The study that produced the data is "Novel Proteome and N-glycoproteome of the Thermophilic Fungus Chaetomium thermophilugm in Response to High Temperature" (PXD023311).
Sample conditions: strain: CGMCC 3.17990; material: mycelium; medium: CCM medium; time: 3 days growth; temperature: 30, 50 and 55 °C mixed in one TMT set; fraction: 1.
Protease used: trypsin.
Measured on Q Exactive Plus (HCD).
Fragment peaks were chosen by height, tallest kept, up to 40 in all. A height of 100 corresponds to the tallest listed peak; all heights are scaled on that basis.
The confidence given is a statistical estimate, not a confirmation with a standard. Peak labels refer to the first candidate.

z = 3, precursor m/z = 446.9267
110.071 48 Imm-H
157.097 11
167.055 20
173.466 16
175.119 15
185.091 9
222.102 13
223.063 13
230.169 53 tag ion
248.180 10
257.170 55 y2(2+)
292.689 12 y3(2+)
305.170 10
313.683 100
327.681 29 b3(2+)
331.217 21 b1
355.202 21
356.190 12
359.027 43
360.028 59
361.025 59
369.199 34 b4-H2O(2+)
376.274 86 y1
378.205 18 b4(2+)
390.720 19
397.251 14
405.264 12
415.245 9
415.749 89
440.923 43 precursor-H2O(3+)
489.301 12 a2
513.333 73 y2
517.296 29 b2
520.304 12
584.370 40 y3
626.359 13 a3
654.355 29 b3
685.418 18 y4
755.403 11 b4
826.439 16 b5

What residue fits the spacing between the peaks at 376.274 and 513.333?
Observed 137.059, residue mass 137.059, matched to histidine (H).

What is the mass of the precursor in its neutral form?
1337.758 Da, obtained as 3 × (m/z − 1.00728).

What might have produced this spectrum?
- [+229.1629]-TWHTAHK[+229.1629], probability 99%

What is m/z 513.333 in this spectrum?
The ion observed at m/z 513.333 is y2. It represents the last 2 residues (HK), charge 1+.

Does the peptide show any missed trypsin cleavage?
Count: 0.

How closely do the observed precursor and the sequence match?
m/z calculated: 446.9276. Resulting error: -2.0 ppm.